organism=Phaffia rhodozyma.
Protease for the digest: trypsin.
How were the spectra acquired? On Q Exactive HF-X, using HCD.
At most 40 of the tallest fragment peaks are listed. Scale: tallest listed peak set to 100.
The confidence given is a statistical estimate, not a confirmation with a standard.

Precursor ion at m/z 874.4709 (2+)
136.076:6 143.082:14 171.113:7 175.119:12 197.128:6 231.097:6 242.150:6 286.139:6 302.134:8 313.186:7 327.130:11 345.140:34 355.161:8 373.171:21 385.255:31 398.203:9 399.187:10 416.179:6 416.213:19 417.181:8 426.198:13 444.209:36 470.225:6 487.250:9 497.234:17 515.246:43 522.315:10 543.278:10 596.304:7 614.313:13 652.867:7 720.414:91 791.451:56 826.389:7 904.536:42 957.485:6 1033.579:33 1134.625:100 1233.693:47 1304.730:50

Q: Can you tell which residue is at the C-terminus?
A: R, that is, arginine.

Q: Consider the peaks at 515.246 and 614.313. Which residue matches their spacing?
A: The gap is 99.067, which matches valine (V), residue mass 99.068.

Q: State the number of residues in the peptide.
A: A total of 17 residues.

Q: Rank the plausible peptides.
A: AASDVAVTELAPTHPIR
Probability correct: 0.99

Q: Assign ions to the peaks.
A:
b2: 143.082
int(VA): 171.113
y1: 175.119
int(TE): 231.097
int(DVA): 286.139
int(SDV): 302.134
b4-H2O: 327.130
b4: 345.140
int(ASDV): 373.171
y3: 385.255
a5: 416.213
b5-H2O: 426.198
b5: 444.209
a6: 487.250
b6-H2O: 497.234
b6: 515.246
y4: 522.315
b7-H2O: 596.304
b7: 614.313
y12 2+: 652.867
y6: 720.414
y7: 791.451
b9-H2O: 826.389
y8: 904.536
b10: 957.485
y9: 1033.579
y10: 1134.625
y11: 1233.693
y12: 1304.730

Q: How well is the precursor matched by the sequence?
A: theoretical_mz=874.4705; error=+0.5 ppm.

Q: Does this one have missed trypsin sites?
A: No site was missed.

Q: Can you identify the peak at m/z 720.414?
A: The annotation at m/z 720.414 is y6, which stands for the last 6 residues (PTHPIR), charge 1+.

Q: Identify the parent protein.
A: 14-3-3 protein (A0A0F7STT2), residues 203 to 219.